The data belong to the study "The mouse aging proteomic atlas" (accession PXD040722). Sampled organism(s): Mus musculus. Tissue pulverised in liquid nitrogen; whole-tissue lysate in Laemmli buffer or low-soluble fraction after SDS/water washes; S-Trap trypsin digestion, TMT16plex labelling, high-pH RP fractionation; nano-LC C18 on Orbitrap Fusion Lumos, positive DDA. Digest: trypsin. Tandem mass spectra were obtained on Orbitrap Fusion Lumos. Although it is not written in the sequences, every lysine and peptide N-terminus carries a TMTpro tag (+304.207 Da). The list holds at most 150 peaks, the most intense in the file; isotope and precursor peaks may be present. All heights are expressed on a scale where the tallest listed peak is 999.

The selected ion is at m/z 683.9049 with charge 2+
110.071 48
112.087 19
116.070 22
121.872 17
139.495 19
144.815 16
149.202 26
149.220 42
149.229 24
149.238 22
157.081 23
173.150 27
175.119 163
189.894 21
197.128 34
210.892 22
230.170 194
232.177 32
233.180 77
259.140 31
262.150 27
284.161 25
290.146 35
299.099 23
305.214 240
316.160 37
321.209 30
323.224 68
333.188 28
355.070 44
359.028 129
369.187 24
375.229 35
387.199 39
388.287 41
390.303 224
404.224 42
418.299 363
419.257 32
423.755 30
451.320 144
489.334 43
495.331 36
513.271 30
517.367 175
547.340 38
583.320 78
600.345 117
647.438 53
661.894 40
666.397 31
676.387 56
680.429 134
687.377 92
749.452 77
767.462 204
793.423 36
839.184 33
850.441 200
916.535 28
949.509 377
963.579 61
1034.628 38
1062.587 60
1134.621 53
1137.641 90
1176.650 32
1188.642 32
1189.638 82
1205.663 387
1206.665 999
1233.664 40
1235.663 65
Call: IVYSPVAGTR (prob. 99%)
Mods: only the fixed ones
Calculated monoisotopic mass: 1365.7941 Da
Precursor error: +0.8 ppm
Cleavages seen: 7 of 9
Source protein: Collagen alpha-1(XII) chain (Col12a1, Q60847)
Order not fixed by the main ion series: P5-V6, G8-T9
Annotated peaks: 112.087 = imm(R-NH3), 175.119 = y1, 259.140 = y2-NH3, 284.161 = SPV internal, 305.214 = intact tag, 316.160 = y3-NH3, 333.188 = y3, 387.199 = y4-NH3, 390.303 = a1, 404.224 = y4, 418.299 = b1, 517.367 = b2, 583.320 = y6-NH3, 600.345 = y6, 680.429 = b3, 687.377 = y7, 749.452 = b4-H2O, 767.462 = b4, 850.441 = y8, 949.509 = y9, 963.579 = b6, 1034.628 = b7